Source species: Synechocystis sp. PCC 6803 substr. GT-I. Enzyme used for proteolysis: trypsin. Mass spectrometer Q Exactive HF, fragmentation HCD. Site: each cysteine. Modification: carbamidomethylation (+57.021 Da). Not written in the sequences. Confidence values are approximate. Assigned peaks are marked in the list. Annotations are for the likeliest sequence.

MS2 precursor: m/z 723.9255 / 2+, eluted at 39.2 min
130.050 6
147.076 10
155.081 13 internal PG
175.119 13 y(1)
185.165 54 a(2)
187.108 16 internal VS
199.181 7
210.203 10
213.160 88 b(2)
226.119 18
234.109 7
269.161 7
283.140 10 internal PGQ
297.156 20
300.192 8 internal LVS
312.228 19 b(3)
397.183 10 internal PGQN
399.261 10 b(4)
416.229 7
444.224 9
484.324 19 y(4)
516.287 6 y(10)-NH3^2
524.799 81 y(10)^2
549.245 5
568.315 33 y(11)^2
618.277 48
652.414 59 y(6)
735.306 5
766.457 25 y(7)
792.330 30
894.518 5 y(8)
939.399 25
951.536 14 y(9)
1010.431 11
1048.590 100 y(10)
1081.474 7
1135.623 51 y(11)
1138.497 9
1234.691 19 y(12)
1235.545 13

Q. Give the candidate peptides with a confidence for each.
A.
- VLVSPGQNPAPLVR: 0.99

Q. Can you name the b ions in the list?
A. b2, b3 and b4.

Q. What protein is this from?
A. Gamma-glutamyl phosphate reductase 2 (proA2, Q55167), residues 267 to 280.

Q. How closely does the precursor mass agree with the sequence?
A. By calculation the m/z is 723.9250, which means an error of +0.7 ppm.

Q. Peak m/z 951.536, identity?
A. The annotation at m/z 951.536 is y(9), which stands for the last 9 residues (GQNPAPLVR), charge 1+.